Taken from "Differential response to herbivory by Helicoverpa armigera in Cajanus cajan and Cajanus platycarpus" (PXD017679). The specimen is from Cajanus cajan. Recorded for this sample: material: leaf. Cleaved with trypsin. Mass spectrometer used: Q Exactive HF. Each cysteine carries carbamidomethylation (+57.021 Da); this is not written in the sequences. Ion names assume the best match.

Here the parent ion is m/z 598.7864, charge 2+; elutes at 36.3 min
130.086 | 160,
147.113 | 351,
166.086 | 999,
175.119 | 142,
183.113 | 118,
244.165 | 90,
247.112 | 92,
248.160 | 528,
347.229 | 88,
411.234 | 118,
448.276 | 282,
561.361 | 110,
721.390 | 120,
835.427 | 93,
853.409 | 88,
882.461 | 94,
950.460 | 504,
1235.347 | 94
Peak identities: 130.086 (y1-17) | 147.113 (y1) | 183.113 (b2-64) | 247.112 (b2) | 248.160 (y2) | 347.229 (y3) | 448.276 (y4) | 561.361 (y5) | 721.390 (y6) | 835.427 (y7) | 950.460 (y8)
First choice: VM(ox)DNCLTVTK
Est. probability: 99%
Calculated mass: 1195.5577 Da
Error: +0.5 ppm
Share of listed intensity explained: 60%
Backbone bonds with an ion: 8 of 9
Protein: GDP-mannose 3,5-epimerase 2 (KK1_011074, A0A151TXQ6)
Location: 81-90
Species: Cajanus cajan
Measured neutral mass: 1195.558 Da